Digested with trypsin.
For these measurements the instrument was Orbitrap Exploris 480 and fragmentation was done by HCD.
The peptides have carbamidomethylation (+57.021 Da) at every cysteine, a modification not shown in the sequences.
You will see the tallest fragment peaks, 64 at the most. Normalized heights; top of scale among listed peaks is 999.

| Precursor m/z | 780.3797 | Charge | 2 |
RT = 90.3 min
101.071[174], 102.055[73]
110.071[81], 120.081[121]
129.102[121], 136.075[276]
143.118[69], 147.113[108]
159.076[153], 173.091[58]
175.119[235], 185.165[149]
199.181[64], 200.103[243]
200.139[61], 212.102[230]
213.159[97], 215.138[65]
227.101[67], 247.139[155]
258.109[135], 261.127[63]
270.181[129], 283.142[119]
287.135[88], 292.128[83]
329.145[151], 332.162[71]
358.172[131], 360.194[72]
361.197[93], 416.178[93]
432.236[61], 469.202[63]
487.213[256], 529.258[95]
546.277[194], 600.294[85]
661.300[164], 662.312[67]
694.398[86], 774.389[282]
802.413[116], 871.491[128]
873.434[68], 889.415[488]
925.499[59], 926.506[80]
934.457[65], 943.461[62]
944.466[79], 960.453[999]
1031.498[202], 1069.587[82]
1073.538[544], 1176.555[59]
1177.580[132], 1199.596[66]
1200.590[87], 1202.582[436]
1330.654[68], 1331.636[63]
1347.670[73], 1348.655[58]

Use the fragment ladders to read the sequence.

With a charge of 2+, the precursor at m/z 780.3797 amounts to 1558.745 Da as a neutral molecule.

y-ion ladder, read starting at the C-terminus, from H2O plus a proton (19.018):
y1 175.119: +156.101 = R
y2 361.197: +186.078 = W
y3 432.236: +71.039 = A
y4 546.277: +114.041 = N
y5 661.300: +115.023 = D
y6 774.389: +113.089 = L/I
y7 889.415: +115.026 = D
y8 960.453: +71.038 = A
y9 1073.538: +113.085 = L/I
y10 1202.582: +129.044 = E
y11 1330.654: +128.072 = Q
From the final y ion to the whole peptide (MH+): 229.10 = a gap, perhaps Q + T

b series, N-terminal end first, starting from the mass of a proton (1.007):
b2 159.076: +158.069 = a gap, perhaps A + S, or G + T
b4 358.172: +199.096 = a gap, perhaps A + Q
b5 487.213: +129.041 = E
b6 600.294: +113.081 = L/I

b 159.076 plus y 1330.654 differs from the neutral mass plus two protons by 71.03 = A

Reading, N- to C-terminus: {158.069}AQELADLDNAWR (unresolved stretches are given as masses). Each L may be isoleucine.

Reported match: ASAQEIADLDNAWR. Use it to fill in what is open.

158.069 Da is AS, whose residues add up to 158.069.
Total: 1558.738 Da calculated, 1558.745 Da from the precursor.

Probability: 99%
Peak identities: 175.119 -> y1 +R, 361.197 -> y2 +W, 432.236 -> y3 +A, 546.277 -> y4 +N, 661.300 -> y5 +D, 774.389 -> y6 +L, 889.415 -> y7 +D, 960.453 -> y8 +A, 1073.538 -> y9 +I, 1202.582 -> y10 +E, 1330.654 -> y11 +Q, 159.076 -> b2 +AS, 358.172 -> b4 +AQ, 487.213 -> b5 +E, 600.294 -> b6 +I, 529.258 -> y4-NH3, 212.102 -> b3-H2O, 469.202 -> b5-H2O, 200.103 -> int(AQ), 258.109 -> int(QE), 287.135 -> int(SAQ), 329.145 -> int(AQE), 101.071 -> imm(Q), 102.055 -> imm(E)
Probable second peptide in the scan: ATENLSASSFLEYK, charge 2, m/z 780.38; its peaks: 147.113 -> y1, 173.091 -> b2, 416.178 -> b4, 873.434 -> y7, 944.466 -> y8, 1031.498 -> y9